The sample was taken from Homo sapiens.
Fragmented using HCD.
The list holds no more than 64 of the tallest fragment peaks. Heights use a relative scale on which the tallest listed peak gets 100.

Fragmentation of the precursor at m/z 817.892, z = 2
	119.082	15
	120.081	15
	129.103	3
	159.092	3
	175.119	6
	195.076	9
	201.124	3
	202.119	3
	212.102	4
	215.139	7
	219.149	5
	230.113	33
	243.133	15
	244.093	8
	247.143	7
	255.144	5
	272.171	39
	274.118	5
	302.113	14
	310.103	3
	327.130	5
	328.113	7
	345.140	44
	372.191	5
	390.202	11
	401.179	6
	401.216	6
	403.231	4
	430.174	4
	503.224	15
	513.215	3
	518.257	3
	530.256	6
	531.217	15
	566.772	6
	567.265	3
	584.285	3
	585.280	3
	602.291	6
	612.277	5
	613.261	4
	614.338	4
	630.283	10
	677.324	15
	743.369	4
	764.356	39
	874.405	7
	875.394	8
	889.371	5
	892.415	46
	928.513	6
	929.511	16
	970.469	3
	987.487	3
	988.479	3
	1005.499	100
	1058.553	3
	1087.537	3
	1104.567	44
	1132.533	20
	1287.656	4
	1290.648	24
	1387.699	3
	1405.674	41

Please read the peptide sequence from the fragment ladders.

For precursor m/z 817.892 and charge 2+: neutral mass 1633.769 Da.

y series from the C-terminal end, starting value H2O + H+ (19.018):
y1 175.119: +156.101 = R
y2 272.171: +97.052 = P
y3 401.216: +129.045 = E
y4 530.256: +129.040 = E
y5 677.324: +147.068 = F
y6 764.356: +87.032 = S
y7 892.415: +128.059 = Q
y8 1005.499: +113.084 = L/I
y9 1104.567: +99.068 = V
y10 1290.648: +186.081 = W
y11 1405.674: +115.026 = D
Step from the final y ion to the whole peptide (MH+): 229.10 = a gap (could be Q + T, in either order)

b series read N-terminus first; origin at a proton (1.007):
b2 230.113: +229.106 = a gap (could be Q + T, in either order)
b3 345.140: +115.027 = D
b4 531.217: +186.077 = W
b5 630.283: +99.066 = V
b6 743.369: +113.086 = L/I

Sequence with mass gaps: [gap 229.106]DWVLQSFEEPR. Each L may be isoleucine.

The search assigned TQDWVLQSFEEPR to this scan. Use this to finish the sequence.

The gap of 229.106 is TQ, calculated 229.106.
Calculated mass 1633.774 Da; observed 1633.769 Da.

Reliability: 99%
Annotated peaks:
imm. F 120.081
imm. W 159.092
y1 175.119
a2 202.119
b2-H2O 212.102
b2 230.113
int(QD) 244.093
y2-NH3 255.144
y2 272.171
int(DW-CO) 274.118
int(DW) 302.113
b3-H2O 327.130
b3-NH3 328.113
b3 345.140
int(DWV) 401.179
y3 401.216
int(QDW) 430.174
a4 503.224
y4 530.256
b4 531.217
a5 602.291
b5-H2O 612.277
b5-NH3 613.261
b5 630.283
y5 677.324
b6 743.369
y6 764.356
y7-H2O 874.405
y7-NH3 875.394
y7 892.415
y8-H2O 987.487
y8-NH3 988.479
y8 1005.499
y9 1104.567
y10 1290.648
y11 1405.674